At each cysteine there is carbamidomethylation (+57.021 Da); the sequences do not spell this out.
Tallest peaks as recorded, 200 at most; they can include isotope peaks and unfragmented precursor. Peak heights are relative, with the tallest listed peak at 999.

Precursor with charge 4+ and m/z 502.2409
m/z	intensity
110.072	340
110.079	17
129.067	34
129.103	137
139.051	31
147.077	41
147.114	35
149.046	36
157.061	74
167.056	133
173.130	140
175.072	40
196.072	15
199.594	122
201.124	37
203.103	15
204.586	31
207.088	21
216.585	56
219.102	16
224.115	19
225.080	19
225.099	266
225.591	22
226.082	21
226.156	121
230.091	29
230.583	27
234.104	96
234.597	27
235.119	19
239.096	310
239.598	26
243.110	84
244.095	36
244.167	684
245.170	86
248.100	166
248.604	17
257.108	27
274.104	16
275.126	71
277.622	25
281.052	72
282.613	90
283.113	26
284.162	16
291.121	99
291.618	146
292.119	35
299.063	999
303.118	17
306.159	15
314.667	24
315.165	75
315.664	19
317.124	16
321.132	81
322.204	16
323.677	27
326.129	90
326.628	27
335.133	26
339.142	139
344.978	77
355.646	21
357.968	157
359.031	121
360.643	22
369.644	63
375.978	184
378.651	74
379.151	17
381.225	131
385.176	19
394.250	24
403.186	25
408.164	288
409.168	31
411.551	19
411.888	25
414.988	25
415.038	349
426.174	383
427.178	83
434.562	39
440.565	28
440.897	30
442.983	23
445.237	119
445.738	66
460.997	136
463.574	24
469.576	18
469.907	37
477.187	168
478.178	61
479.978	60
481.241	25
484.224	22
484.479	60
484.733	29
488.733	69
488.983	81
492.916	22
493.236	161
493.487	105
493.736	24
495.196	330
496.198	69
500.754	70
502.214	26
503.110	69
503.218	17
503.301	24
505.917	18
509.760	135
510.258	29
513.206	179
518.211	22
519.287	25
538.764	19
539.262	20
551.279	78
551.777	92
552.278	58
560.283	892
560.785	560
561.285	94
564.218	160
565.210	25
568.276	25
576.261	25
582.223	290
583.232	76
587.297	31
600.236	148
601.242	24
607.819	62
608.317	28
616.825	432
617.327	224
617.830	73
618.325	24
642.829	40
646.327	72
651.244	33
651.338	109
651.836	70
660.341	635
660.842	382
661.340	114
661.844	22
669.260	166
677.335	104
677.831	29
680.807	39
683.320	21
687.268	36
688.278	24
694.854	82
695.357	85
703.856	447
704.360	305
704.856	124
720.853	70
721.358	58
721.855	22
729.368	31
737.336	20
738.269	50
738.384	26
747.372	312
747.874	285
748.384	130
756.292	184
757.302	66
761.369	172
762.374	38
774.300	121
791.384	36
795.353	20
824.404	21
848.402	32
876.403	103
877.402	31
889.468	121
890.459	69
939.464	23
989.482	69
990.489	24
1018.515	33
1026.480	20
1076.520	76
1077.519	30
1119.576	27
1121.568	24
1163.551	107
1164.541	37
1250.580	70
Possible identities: {"HSNSSSSSLTEKDQHHPK": "confident"}
Modifications: none | Share of listed intensity explained: 63% | Bonds covered: 15 of 17 | Species: Homo sapiens
Marked peaks: 147.114 y(1); 244.167 y(2); 381.225 y(3); 323.677 y(5)(2+); 761.369 y(6); 889.468 y(7); 445.237 y(7)(2+); 1018.515 y(8); 509.760 y(8)(2+); 560.283 y(9)(2+); 616.825 y(10)(2+); 411.551 y(10)(3+); 660.341 y(11)(2+); 440.565 y(11)(3+); 703.856 y(12)(2+); 469.576 y(12)(3+); 747.372 y(13)(2+); 225.099 b(2); 339.142 b(3); 426.174 b(4); 513.206 b(5); 257.108 b(5)(2+); 600.236 b(6); 687.268 b(7); 774.300 b(8); 680.807 b(13)(2+); 129.103 y(1)-H2O; 226.156 y(2)-H2O; 315.165 y(5)-NH3(2+); 551.279 y(9)-H2O(2+); 607.819 y(10)-H2O(2+); 651.338 y(11)-H2O(2+); 694.854 y(12)-H2O(2+); 207.088 b(2)-H2O; 321.132 b(3)-H2O; 408.164 b(4)-H2O; 204.586 b(4)-H2O(2+); 495.196 b(5)-H2O; 248.100 b(5)-H2O(2+); 582.223 b(6)-H2O; 291.618 b(6)-H2O(2+); 669.260 b(7)-H2O; 335.133 b(7)-H2O(2+); 756.292 b(8)-H2O; 378.651 b(8)-H2O(2+); 147.077 internal SS-CO; 157.061 internal SS-H2O; 173.130 internal SL-CO; 175.072 internal SS; 201.124 internal SL; 235.119 internal HP; 244.095 internal DQ; 275.126 internal HH; 403.186 internal QHH; 518.211 internal DQHH; 110.072 H immonium; 245.170 y(2) M+1; 248.604 b(5)-H2O(2+) M+1; 292.119 b(6)-H2O(2+) M+1; 315.664 y(5)-NH3(2+) M+1; 379.151 b(8)-H2O(2+) M+1; 409.168 b(4)-H2O M+1; 411.888 y(10)(3+) M+1; 427.178 b(4) M+1; 440.897 y(11)(3+) M+1; 445.738 y(7)(2+) M+1; 496.198 b(5)-H2O M+1; 510.258 y(8)(2+) M+1; 551.777 y(9)-H2O(2+) M+1; 552.278 y(9)-H2O(2+) M+2; 560.785 y(9)(2+) M+1; 561.285 y(9)(2+) M+2; 583.232 b(6)-H2O M+1; 601.242 b(6) M+1; 608.317 y(10)-H2O(2+) M+1; 617.327 y(10)(2+) M+1; 617.830 y(10)(2+) M+2; 651.836 y(11)-H2O(2+) M+1; 660.842 y(11)(2+) M+1; 661.340 y(11)(2+) M+2; 661.844 y(11)(2+) M+3; 688.278 b(7) M+1; 695.357 y(12)-H2O(2+) M+1; 704.360 y(12)(2+) M+1; 704.856 y(12)(2+) M+2; 747.874 y(13)(2+) M+1; 757.302 b(8)-H2O M+1; 762.374 y(6) M+1

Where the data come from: Biological source: Homo sapiens. The peptide ions were fragmented by HCD.